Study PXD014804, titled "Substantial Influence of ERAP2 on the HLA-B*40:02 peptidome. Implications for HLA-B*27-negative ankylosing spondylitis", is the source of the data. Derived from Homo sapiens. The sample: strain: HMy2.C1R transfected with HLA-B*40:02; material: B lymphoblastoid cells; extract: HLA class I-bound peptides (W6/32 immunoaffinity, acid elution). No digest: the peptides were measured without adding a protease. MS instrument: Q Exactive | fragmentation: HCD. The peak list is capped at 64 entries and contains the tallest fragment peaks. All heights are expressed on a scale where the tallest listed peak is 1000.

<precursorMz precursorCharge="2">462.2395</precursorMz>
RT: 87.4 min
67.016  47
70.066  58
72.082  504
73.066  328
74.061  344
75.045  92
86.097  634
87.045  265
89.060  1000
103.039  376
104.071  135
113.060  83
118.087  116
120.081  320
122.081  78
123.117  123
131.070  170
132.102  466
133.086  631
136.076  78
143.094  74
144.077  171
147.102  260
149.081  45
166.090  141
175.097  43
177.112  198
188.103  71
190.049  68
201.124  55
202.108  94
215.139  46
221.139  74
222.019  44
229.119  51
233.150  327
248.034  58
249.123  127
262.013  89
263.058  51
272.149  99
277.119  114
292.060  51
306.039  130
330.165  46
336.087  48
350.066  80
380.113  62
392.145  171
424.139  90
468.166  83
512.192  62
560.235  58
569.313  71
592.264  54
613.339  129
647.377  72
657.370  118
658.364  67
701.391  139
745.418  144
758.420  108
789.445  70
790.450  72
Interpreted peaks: 72.08 -> imm V, 74.06 -> imm T, 86.10 -> imm L/I, 120.08 -> imm F, 132.10 -> y1, 215.14 -> y2-H2O, 233.15 -> y2, 249.12 -> a2, 277.12 -> b2, 392.15 -> b3, 592.26 -> b5
Ranked matches:
  FEDLSVTL (0.95)
Calculated mass: 922.4648 Da | Protein's organism: Homo sapiens | Measured neutral mass: 922.464 Da | Residues whose order the peaks leave open: F1-E2, L4-S5